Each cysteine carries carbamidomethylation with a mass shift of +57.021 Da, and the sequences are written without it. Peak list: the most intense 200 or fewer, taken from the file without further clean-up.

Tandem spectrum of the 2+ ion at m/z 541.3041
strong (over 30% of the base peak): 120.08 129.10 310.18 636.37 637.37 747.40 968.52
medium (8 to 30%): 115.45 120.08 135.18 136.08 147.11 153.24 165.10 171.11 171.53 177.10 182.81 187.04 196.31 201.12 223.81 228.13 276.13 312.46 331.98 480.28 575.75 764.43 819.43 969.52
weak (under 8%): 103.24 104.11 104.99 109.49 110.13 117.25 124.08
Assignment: LGFQGVAVYK, very high, 99%
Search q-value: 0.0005
Protein: Lipid A biosynthesis acyltransferase (Fjoh_4503, A5FBC6)
Taxon: Flavobacterium johnsoniae
Observed mass: 1080.594 Da
Marked peaks:
120.08  immonium F
129.10  y1-H2O
136.08  immonium Y
147.11  y1
171.11  b2
228.13  GVA internal
276.13  FQ internal
310.18  y2
480.28  y4
636.37  y6
637.37  y6 13C
747.40  y7-NH3
764.43  y7
968.52  y9
969.52  y9 13C

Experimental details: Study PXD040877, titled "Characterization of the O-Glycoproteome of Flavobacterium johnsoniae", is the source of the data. The sample was sourced from Flavobacterium johnsoniae UW101. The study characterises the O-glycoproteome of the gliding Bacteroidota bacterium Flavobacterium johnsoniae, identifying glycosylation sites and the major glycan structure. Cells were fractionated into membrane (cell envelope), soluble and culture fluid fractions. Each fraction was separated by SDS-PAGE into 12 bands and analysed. Sample details: strain: UW101; extract: SDS-PAGE gel bands, trypsin digest. Digestion protease: trypsin. These spectra were measured on Orbitrap Fusion Lumos.